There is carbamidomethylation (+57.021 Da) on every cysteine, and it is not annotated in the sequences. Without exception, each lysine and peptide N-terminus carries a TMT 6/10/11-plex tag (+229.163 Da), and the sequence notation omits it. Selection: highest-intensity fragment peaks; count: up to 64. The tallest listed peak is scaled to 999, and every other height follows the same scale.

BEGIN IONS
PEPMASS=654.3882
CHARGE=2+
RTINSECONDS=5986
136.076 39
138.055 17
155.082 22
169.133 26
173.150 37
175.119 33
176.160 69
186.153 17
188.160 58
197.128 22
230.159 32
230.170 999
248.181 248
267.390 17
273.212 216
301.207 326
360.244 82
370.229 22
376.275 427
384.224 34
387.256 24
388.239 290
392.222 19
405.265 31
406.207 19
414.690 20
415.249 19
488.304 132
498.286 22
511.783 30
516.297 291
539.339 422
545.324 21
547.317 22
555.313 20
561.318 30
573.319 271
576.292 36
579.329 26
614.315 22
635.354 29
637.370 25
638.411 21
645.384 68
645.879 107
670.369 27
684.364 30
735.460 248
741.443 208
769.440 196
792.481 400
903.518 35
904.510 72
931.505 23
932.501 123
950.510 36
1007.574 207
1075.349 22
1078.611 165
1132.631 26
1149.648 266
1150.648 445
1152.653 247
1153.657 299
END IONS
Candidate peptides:
1) ASQGPVYK - firm
Molecular formula: C54[13C]8H100N12[15N]2O16; Theoretical neutral mass: 1306.7651 Da; Error: -2.5 ppm; Bond coverage: 7 of 7; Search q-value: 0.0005; Protein match: Calcium-regulated heat-stable protein 1 (CARHSP1, Q9Y2V2); Protein's organism: Homo sapiens; Observed mass: 1306.762 Da
Fragment annotation: tag ion (230.170), y1 (376.275), y2 (539.339), y5 (792.481), b1 (301.207), b3 (516.297), b2 (388.239), b4 (573.319), y4 (735.460), a1 (273.212), a6 (741.443), y7 (1007.574), b6 (769.440), a3 (488.304), b7 (932.501), parent-NH3(2+) (645.879), a2 (360.244), a7 (904.510), parent-H2O(2+) (645.384), imm. Y (136.076), y6-NH3 (903.518), b5 (670.369), PV-CO internal (169.133), PV internal (197.128), b2-H2O (370.229), GP internal (155.082), b3-H2O (498.286), y3 (638.411), a4 (545.324), b4-H2O (555.313)

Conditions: Biological source: Homo sapiens. Sample conditions: material: lung tissue; clinical group: never-smoker lung adenocarcinoma without EGFR or ALK alteration; extract: tryptic peptides, high-pH reversed-phase fraction, global proteome; fraction: 23. Protease: trypsin. Which instrument and fragmentation? Q Exactive and HCD.